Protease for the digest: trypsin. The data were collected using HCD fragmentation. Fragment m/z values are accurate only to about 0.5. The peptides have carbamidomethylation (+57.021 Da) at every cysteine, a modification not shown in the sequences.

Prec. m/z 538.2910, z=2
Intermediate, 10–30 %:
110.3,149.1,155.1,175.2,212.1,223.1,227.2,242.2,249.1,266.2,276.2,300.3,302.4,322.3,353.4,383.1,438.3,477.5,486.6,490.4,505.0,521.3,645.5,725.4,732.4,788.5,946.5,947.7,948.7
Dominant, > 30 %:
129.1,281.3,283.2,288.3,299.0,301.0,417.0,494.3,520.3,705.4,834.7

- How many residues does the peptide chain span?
  10 residues.

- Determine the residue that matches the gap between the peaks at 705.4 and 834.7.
  Spacing 129.3 -> glutamate (E), residue mass 129.0.

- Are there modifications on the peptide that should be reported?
  No, there is none to report.

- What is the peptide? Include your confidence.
  KLESAGSDLR
Reliability: 99%

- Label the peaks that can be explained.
  y1: 175.2
y2: 288.3
y4: 490.4
y7: 705.4
y8: 834.7
y9: 947.7
b2: 242.2
b8: 788.5
a7: 645.5
b3-H2O or y7²⁺: 353.4
y9 iso1: 948.7

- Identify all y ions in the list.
  y1, y2, y4, y7, y8 and y9.

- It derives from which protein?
  DNA-binding response regulator (DR_2415, Q9RRS0), residues 214 to 223.